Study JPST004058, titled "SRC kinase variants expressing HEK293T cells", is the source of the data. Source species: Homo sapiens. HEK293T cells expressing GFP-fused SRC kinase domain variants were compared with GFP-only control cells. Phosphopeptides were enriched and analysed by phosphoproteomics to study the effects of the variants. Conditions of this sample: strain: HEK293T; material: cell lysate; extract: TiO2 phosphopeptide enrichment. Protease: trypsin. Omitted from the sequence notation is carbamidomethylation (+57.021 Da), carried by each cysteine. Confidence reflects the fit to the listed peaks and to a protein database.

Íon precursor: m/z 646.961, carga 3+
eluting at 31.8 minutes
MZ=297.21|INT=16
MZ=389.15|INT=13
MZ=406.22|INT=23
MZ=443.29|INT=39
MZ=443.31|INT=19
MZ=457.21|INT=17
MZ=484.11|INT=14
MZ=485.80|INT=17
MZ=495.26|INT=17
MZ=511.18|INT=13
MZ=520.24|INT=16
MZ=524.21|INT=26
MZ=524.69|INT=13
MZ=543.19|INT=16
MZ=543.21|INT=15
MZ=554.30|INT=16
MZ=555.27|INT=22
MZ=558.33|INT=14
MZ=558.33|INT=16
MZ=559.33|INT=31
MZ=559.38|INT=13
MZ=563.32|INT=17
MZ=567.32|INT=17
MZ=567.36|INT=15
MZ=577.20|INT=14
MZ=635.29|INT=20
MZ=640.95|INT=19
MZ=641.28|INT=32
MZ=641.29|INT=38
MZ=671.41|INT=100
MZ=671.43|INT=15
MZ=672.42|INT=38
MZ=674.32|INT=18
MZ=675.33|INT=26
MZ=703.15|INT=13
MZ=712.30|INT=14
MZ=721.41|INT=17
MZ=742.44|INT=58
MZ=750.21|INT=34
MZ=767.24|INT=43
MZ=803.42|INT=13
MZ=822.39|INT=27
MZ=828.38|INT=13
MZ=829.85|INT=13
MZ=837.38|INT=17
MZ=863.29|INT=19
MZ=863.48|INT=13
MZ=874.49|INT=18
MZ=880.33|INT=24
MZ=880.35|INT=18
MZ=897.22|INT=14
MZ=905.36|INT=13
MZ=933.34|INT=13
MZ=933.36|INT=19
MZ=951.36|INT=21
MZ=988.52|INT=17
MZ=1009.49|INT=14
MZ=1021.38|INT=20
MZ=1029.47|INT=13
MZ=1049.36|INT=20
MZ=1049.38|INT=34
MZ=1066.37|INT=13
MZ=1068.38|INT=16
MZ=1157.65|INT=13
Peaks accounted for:
443.29	y4
558.33	y5 +D
671.41	y6 +L
742.44	y7 +A
988.52	y9 +DM
837.38	y14++
524.21	b4
767.24	b5 +Y(ph)
880.33	b6 +I
951.36	b7 +A
1066.37	b8 +D
828.38	y14-H2O++
750.21	b5-NH3
863.29	b6-NH3
933.36	b7-H2O
1049.36	b8-NH3
524.69	b8-H2O++
640.95	precursor-H2O+++
641.28	precursor-NH3+++
543.19	int. Y(ph)IAD
641.29	precursor-H2O+++ 13C
Possible identities:
1. QHEEY(ph)IADMALDPAKK	99%
Protein: WD repeat-containing protein 55 (WDR55, Q9H6Y2) | Location: 166-181 | Species: Homo sapiens | Precursor neutral mass: 1937.861 Da | Order not shown by the fragments: Q1-H2, P13-K16